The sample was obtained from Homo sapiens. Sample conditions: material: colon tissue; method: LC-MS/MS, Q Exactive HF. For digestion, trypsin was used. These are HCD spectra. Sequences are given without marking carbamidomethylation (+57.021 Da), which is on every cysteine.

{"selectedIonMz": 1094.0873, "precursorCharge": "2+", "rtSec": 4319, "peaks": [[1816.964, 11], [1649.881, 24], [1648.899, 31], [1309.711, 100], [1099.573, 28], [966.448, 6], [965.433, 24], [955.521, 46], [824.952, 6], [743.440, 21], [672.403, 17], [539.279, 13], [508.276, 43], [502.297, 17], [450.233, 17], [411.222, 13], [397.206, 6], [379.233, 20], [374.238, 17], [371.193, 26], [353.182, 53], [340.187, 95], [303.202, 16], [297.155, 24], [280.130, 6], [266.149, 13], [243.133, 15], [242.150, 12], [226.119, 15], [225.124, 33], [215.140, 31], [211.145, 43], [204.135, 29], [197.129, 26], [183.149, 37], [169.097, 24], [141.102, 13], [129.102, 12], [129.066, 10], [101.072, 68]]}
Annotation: 204.135 is y2, 303.202 is y3, 374.238 is y4, 502.297 is y6, 672.403 is y8, 743.440 is y9, 955.521 is y11, 1099.573 is y13, 1309.711 is y15, 1648.899 is y18, 824.952 is y18++, 1816.964 is y20, 243.133 is b2, 371.193 is b3, 539.279 is b5, 129.102 is y1-H2O, 225.124 is b2-H2O, 353.182 is b3-H2O, 450.233 is b4-H2O, 215.140 is a2, 129.066 is internal AG, 141.102 is internal PA-CO, 169.097 is internal PA, 183.149 is internal PL-CO, 211.145 is internal PL, 226.119 is internal QP, 242.150 is internal LQ, 266.149 is internal PAP, 297.155 is internal QPA, 340.187 is internal PLE, 379.233 is internal PAPL, 397.206 is internal EPLG, 411.222 is internal APLE, 508.276 is internal PAPLE, 101.072 is immonium Q
Sequence: Q[Deamidated]LQPAPLEPLGSPDAGLGAAVGK
Posterior probability: 85%
Not ruled out: QLQ[Deamidated]PAPLEPLGSPDAGLGAAVGK, 10%
The doubt is over which residue is modified.
Modified residues: deamidation on Q1; Molecular formula: C97H159N25O32; Monoisotopic mass: 2186.1583 Da; Mass error: +0.8 ppm; Explained intensity: 92%; Protein: Sorting nexin-4 (SNX4, O95219); Protein positions: 11-33; Taxon: Homo sapiens; Residues the ladder does not order: Q1-L2, P4-A5, P6-E8, P9-L10, G11-S12, P13-D14, G16-L17, G18-A19, G22-K23